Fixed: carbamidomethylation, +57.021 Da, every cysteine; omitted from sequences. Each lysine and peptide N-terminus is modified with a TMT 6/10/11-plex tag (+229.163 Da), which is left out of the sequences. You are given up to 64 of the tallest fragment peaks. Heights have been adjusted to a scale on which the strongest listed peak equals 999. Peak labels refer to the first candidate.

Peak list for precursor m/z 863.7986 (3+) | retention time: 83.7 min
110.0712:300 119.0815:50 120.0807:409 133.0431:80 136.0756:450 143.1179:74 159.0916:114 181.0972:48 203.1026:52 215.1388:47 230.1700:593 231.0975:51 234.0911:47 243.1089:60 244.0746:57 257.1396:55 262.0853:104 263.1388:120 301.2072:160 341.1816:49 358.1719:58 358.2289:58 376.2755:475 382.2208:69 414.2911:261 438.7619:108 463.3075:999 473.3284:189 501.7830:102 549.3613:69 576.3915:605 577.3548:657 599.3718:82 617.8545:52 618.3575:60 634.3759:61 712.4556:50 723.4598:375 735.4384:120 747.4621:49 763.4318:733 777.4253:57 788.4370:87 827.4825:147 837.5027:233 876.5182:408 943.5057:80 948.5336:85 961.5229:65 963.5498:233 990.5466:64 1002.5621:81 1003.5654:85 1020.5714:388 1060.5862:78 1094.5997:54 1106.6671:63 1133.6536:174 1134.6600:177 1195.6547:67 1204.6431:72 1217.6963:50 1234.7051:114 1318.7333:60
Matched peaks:
mz,ion
376.2755,y1+ +K
463.3075,y2+ +S
576.3915,y3+ +I
723.4598,y4+ +F
837.5027,y5+ +N
1094.5997,y7+ +EQ
1195.6547,y8+ +T
301.2072,b1+ +A
414.2911,b2+ +L
577.3548,b3+ +Y
763.4318,b4+ +W
876.5182,b5+ +L
963.5498,b6+ +S
1020.5714,b7+ +G
1133.6536,b8+ +L
1234.7051,b9+ +T
948.5336,y6-NH3+
1002.5621,b7-H2O+
549.3613,a3+
735.4384,a4+
203.1026,internal TE-CO
215.1388,internal LT
231.0975,internal TE
234.0911,internal TC-CO
243.1089,internal QN
244.0746,internal TC-H2O
262.0853,internal TC
120.0807,immonium F
133.0431,immonium C(cam)
136.0756,immonium Y
159.0916,immonium W
230.1700,tag ion
1003.5654,b7-H2O+ iso1
1134.6600,b8+ iso1
Candidate sequences:
* ALYWLSGLTCTEQNFISK (99%)
Intensity explained: 78%
Precursor neutral mass: 2588.374 Da
Order taken from the database: E12-Q13

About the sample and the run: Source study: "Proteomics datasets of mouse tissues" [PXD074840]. Sampled organism(s): Mus musculus. Sample details: strain: C57BL/6N; sex: male and female mixed in TMT set. The enzyme used for digestion was trypsin. Note that the data were acquired on Orbitrap Exploris 240 with HCD fragmentation.